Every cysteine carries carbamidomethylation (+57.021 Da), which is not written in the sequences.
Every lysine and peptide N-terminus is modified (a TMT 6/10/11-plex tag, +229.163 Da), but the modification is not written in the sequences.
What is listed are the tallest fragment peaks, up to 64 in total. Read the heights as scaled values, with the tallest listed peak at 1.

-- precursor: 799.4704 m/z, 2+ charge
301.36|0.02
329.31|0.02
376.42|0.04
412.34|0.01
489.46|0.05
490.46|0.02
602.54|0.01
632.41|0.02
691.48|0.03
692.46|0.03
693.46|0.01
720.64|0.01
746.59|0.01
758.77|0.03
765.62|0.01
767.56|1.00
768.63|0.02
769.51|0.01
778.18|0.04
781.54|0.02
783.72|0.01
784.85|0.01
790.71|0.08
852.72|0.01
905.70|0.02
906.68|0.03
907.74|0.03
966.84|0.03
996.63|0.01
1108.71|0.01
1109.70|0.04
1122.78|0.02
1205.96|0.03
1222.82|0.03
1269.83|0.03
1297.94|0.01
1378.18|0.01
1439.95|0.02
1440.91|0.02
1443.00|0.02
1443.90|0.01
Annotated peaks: 376.42 [y(1)+] | 489.46 [y(2)+] | 602.54 [y(3)+] | 765.62 [y(4)+] | 966.84 [y(6)+] | 1269.83 [y(9)+] | 329.31 [b(1)+] | 996.63 [b(7)+] | 1109.70 [b(8)+] | 1222.82 [b(9)+] | 301.36 [a(1)+] | 790.71 [precursor-H2O++] | 490.46 [y(2)+ 13C]
Likeliest peptide: VM[Oxidation]GVNSYILK
Reliability: very strong, 99%
Theoretical neutral mass: 1596.9315 Da; Bond coverage: 6 of 9; Organism: Mus musculus; Stretches of unproven order: M2-V4, N5-S6

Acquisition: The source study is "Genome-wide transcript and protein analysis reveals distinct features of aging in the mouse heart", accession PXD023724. The sample material stems from Mus musculus. Sample details: strain: Diversity Outbred; material: heart; mixed in run: 10 mice of ages 6, 12 and 18 months, both sexes. Enzyme: trypsin. Instrument: Orbitrap Fusion, CID. MS2 resolution: low (0.5 m/z tolerance).